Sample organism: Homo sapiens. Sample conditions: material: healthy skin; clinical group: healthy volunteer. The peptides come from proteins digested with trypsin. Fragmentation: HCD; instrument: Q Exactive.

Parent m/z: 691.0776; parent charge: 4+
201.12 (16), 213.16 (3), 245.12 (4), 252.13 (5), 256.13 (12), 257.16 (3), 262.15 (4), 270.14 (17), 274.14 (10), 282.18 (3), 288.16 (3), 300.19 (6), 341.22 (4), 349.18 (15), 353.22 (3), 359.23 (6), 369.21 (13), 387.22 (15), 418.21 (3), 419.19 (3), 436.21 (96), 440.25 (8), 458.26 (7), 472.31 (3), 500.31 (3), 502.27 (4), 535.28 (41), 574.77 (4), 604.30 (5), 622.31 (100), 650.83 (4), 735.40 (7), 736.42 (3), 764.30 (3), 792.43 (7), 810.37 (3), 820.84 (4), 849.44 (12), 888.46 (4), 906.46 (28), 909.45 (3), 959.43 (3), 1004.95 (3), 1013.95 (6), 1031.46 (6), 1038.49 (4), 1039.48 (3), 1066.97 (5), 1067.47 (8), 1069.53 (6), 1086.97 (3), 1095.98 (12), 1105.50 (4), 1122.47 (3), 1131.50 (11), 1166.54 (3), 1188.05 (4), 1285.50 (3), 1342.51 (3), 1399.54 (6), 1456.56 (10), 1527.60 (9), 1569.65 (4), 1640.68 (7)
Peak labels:
b2: 201.12
internal VL: 213.16
y2-NH3: 245.12
internal APS: 256.13
y2: 262.15
b3-H2O: 270.14
internal SSV: 274.14
internal SVL-H2O: 282.18
b3: 288.16
internal SVL: 300.19
internal VLAG: 341.22
y3: 349.18
a4: 359.23
b4-H2O: 369.21
b4: 387.22
y4-H2O: 418.21
y4-NH3: 419.19
y4: 436.21
a5: 472.31
b5: 500.31
y5: 535.28
y6-H2O: 604.30
y6: 622.31
y7: 735.40
y8: 792.43
y9: 849.44
y10-H2O: 888.46
y10: 906.46
b19-H2O(2+): 1004.95
b19(2+): 1013.95
y19(2+): 1067.47
y11: 1069.53
y20-H2O(2+): 1086.97
y20(2+): 1095.98
b21-NH3(2+): 1105.50
y21(2+): 1131.50
y22(2+): 1188.05
Candidate peptides:
  ISSVLAGGSC[Glutathione]RAPSTYGGGLSVSSSR	moderate